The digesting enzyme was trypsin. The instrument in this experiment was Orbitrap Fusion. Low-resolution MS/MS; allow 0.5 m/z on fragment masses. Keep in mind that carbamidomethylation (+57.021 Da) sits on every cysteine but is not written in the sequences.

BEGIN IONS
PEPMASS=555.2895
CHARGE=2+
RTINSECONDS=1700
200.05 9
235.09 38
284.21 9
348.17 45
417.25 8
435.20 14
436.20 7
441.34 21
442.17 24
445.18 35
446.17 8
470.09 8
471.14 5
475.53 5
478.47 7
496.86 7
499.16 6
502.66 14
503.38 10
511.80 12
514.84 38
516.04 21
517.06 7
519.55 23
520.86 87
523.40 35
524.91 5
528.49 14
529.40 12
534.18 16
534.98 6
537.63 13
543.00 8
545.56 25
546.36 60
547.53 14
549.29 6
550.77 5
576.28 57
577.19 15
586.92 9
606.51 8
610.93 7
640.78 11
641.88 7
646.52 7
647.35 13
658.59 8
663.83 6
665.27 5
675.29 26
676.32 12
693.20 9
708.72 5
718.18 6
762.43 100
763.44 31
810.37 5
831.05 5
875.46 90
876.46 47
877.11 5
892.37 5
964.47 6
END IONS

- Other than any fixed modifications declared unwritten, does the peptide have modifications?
  Yes, specifically oxidation on M2.

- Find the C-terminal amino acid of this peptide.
  K = lysine.

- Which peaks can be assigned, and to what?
  y2-H2O+ = 200.05, b2+ = 235.09, b3+ = 348.17, b4-H2O+ = 417.25, b4+ = 435.20, y5+ = 445.18, y5+ 13C = 446.17, y10++ = 511.80, b5+ = 534.18, b5+ 13C = 534.98, precursor-H2O++ = 546.36, y6+ = 576.28, y6+ 13C = 577.19, b6-H2O+ = 647.35, b6+ = 665.27, y7+ = 675.29, y7+ 13C = 676.32, y8+ = 762.43, y8+ 13C = 763.44, y9+ = 875.46, y9+ 13C = 876.46, b9+ = 892.37

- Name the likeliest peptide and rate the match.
  SM[Oxidation]LSVMGLGAK (confidence 99%)